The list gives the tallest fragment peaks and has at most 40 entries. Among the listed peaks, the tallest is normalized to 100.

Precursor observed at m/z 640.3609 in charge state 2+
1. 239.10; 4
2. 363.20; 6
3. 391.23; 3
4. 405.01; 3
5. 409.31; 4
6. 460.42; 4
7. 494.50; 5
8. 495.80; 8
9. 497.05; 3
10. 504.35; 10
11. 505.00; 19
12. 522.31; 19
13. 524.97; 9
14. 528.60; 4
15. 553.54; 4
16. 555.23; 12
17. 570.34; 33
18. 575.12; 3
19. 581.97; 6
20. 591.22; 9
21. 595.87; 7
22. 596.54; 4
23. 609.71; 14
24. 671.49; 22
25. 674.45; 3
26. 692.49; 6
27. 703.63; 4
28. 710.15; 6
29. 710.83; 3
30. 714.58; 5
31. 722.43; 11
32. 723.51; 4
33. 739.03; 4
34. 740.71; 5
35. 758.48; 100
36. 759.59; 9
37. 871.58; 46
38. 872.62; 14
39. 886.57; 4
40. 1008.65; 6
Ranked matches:
1. VATHLSTPQGLR [99%]
PTMs: none
Elemental formula: C55H94N18O17
Intensity explained: 71%
Order not fixed by the main ion series: V1-A2, P8-R12
Explained peaks: y5 = 570.34, y6 +T = 671.49, y7 +S = 758.48, y8 +L = 871.58, y9 +H = 1008.65, y9++ = 505.00, y10++ +T = 555.23, b4 = 409.31, b5 +L = 522.31, b4-H2O = 391.23, b5-H2O = 504.35, b7-H2O = 692.49, a5 = 494.50, y11++ or b6-H2O = 591.22, y7 13C = 759.59, y8 13C = 872.62

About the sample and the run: The sample originates from Bos taurus. Sample conditions: material: brain cortex; health: healthy; treatment: adult (7-12 years). The enzyme used for digestion was trypsin. Measured on LTQ Orbitrap (CID). Low-resolution MS/MS; allow 0.5 m/z on fragment masses.